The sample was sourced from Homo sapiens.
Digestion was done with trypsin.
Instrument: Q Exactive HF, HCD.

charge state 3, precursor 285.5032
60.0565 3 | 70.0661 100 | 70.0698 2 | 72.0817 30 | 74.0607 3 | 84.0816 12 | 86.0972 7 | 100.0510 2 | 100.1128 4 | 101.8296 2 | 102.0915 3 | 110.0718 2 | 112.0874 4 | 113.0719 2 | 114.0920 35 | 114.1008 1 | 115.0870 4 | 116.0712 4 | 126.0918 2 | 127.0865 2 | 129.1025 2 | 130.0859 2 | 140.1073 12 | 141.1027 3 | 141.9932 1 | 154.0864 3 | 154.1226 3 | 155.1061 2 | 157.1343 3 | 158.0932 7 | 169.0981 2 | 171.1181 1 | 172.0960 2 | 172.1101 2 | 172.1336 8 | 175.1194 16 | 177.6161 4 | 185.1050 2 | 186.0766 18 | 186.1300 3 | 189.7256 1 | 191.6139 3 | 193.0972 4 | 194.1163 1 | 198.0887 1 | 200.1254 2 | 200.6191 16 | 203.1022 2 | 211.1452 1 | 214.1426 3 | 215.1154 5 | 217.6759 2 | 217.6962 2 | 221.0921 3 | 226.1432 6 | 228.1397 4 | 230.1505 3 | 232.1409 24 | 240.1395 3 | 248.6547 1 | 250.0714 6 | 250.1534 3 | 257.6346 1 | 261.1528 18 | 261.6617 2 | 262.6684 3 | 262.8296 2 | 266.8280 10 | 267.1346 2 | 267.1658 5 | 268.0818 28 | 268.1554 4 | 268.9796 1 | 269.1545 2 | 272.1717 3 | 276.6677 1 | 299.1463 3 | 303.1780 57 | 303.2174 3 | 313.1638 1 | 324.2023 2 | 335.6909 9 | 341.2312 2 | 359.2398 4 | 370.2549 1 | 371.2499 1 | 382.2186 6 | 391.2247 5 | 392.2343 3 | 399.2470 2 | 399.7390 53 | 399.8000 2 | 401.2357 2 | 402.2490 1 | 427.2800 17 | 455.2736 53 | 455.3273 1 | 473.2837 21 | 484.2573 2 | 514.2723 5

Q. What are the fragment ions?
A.
y1: 175.1194
y2: 272.1717
y3(2+): 200.6191
y4: 514.2723
y4(3+): 172.0960
y5(2+): 335.6909
y6(2+): 392.2343
b3: 341.2312
b3(2+): 171.1181
b4: 455.2736
b4(2+): 228.1397
y1-17: 158.0932
y3-18: 382.2186
b3-17: 324.2023
a2: 157.1343
a4: 427.2800
P immonium: 70.0661
L/I immonium: 86.0972
R-17 immonium: 112.0874

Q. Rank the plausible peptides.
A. AIRNQPR
Posterior probability: 0.98